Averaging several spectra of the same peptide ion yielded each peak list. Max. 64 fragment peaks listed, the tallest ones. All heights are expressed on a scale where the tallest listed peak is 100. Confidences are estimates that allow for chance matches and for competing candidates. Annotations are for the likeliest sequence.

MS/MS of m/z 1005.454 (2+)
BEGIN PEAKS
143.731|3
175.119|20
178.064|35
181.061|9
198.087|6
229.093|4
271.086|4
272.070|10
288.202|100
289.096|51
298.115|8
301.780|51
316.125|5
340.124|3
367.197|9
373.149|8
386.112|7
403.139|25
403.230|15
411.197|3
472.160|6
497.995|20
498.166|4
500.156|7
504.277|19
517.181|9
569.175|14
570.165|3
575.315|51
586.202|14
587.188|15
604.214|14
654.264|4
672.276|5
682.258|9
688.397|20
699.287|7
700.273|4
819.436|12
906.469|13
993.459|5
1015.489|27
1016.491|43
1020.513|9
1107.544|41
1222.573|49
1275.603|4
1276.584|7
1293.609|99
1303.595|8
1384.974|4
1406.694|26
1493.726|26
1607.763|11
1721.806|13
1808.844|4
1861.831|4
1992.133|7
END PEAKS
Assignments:
| m/z | ion |
|---|---|
| 175.119 | y1 |
| 288.202 | y2 |
| 403.230 | y3 |
| 504.277 | y4 |
| 575.315 | y5 |
| 688.397 | y6 |
| 819.436 | y7 |
| 906.469 | y8 |
| 1020.513 | y9 |
| 1107.544 | y10 |
| 1222.573 | y11 |
| 1293.609 | y12 |
| 1406.694 | y13 |
| 1493.726 | y14 |
| 1607.763 | y15 |
| 1721.806 | y16 |
| 289.096 | b2 |
| 403.139 | b3 |
| 517.181 | b4 |
| 604.214 | b5 |
| 1275.603 | y12-H2O |
| 1276.584 | y12-NH3 |
| 271.086 | b2-H2O |
| 272.070 | b2-NH3 |
| 386.112 | b3-NH3 |
| 500.156 | b4-NH3 |
| 586.202 | b5-H2O |
| 587.188 | b5-NH3 |
| 699.287 | b6-H2O |
| 700.273 | b6-NH3 |
| 229.093 | NN internal |
| 298.115 | NNS-H2O internal |
| 316.125 | NNS internal |
Putative IDs:
1. C[Carbamidomethyl]QNNSIADSNSMIATDLR | high
Mods: carbamidomethylation on C1
Chemical formula: C78H132N26O32S2
Monoisotopic mass: 2008.8942 Da
Share of listed intensity explained: 71%
Protein: Cytochrome c-type biogenesis protein CcmH (ccmH, P0ABM9)
Protein positions: 46-63
Organism: Escherichia coli
Order not fixed by the main ion series: C1-Q2

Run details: Sample species: Escherichia coli. Fragmented using HCD.